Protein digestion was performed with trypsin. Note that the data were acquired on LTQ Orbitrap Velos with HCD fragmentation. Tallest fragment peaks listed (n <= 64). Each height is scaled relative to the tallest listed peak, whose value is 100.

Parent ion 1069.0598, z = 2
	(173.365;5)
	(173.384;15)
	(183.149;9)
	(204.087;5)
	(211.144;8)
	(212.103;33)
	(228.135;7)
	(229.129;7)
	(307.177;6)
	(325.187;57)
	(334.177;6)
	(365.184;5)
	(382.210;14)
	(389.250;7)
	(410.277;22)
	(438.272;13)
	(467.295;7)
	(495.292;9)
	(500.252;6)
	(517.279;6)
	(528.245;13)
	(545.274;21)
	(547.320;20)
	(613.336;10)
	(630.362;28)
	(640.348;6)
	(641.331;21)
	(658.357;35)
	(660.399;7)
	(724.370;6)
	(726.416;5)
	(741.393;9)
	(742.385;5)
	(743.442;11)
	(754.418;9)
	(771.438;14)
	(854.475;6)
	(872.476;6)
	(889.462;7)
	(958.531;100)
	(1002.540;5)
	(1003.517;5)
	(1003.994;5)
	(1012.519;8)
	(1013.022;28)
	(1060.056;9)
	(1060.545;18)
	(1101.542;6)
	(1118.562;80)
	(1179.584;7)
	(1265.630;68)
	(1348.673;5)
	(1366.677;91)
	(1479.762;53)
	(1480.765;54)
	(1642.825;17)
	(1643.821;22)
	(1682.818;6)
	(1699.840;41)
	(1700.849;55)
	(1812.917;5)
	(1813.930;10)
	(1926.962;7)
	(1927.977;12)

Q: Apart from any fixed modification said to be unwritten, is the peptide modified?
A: Modified: yes (carbamidomethylation on C10).

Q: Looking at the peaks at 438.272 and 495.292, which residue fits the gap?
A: For a gap of 57.020, the match is glycine (G), with residue mass 57.021.

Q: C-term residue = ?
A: That is arginine (R).

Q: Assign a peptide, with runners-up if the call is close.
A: LPNLGYLTFC[Carbamidomethyl]PSNLGTTLR
Assignment confidence: 99%

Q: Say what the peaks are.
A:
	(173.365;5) ?
	(173.384;15) ?
	(183.149;9) a2
	(204.087;5) ?
	(211.144;8) b2
	(212.103;33) internal PN
	(228.135;7) internal NL
	(229.129;7) ?
	(307.177;6) b3-H2O
	(325.187;57) b3
	(334.177;6) internal LGY
	(365.184;5) ?
	(382.210;14) internal PNLG
	(389.250;7) y3
	(410.277;22) a4
	(438.272;13) b4
	(467.295;7) a5
	(495.292;9) b5
	(500.252;6) ?
	(517.279;6) ?
	(528.245;13) ?
	(545.274;21) internal PNLGY
	(547.320;20) y5
	(613.336;10) ?
	(630.362;28) a6
	(640.348;6) b6-H2O
	(641.331;21) b6-NH3
	(658.357;35) b6
	(660.399;7) y6
	(724.370;6) ?
	(726.416;5) ?
	(741.393;9) ?
	(742.385;5) ?
	(743.442;11) a7
	(754.418;9) b7-NH3
	(771.438;14) b7
	(854.475;6) b8-H2O
	(872.476;6) ?
	(889.462;7) ?
	(958.531;100) y9
	(1002.540;5) ?
	(1003.517;5) y18-H2O²⁺
	(1003.994;5) y18-NH3²⁺
	(1012.519;8) y18²⁺
	(1013.022;28) ?
	(1060.056;9) precursor-H2O²⁺
	(1060.545;18) precursor-NH3²⁺
	(1101.542;6) y10-NH3
	(1118.562;80) y10
	(1179.584;7) b10
	(1265.630;68) y11
	(1348.673;5) y12-H2O
	(1366.677;91) y12
	(1479.762;53) y13
	(1480.765;54) y13 13C
	(1642.825;17) y14
	(1643.821;22) y14 13C
	(1682.818;6) y15-NH3
	(1699.840;41) y15
	(1700.849;55) y15 13C
	(1812.917;5) y16
	(1813.930;10) y16 13C
	(1926.962;7) y17
	(1927.977;12) y17 13C

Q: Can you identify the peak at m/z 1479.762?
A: The signal at m/z 1479.762 corresponds to y13, namely the last 13 residues (LTFCPSNLGTTLR), charge 1+.

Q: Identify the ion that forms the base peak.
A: m/z 958.531 corresponds to y9, i.e. the last 9 residues (PSNLGTTLR), charge 1+.

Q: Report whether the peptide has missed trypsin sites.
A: It has none.